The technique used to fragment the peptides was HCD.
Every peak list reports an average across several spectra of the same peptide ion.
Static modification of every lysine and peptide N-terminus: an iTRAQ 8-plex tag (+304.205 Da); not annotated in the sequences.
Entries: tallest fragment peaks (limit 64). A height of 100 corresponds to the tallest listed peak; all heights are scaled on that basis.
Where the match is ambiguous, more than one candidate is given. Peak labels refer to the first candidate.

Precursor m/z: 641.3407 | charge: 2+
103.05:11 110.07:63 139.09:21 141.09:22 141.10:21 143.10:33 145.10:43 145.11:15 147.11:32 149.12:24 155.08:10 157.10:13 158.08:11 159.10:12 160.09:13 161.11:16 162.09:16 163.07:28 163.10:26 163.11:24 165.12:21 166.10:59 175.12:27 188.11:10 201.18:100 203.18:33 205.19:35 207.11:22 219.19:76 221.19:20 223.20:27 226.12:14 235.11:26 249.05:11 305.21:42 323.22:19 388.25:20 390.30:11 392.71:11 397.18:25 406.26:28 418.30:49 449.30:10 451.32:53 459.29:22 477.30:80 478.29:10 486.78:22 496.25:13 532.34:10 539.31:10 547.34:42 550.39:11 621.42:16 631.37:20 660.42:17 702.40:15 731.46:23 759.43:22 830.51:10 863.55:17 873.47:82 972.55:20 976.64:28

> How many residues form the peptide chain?
Its length is 11 residues.

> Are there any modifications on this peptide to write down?
No.

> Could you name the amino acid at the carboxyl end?
G (glycine).

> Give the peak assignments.
163.07 [y2], 305.21 [whole tag], 406.26 [b1], 449.30 [a2], 459.29 [b2-H2O], 477.30 [b2], 631.37 [b4], 702.40 [b5], 759.43 [b6], 873.47 [b7], 972.55 [b8]

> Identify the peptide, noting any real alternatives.
* TAPGAGNVFSG (confidence 0.99)

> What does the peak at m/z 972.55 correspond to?
At m/z 972.55 the ion is b8, which denotes the first 8 residues (TAPGAGNV), charge 1+.

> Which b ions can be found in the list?
b1, b2, b4, b5, b6, b7 and b8.

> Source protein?
Membrane-bound lytic murein transglycosylase A (mltA, P0A935), residues 355 to 365.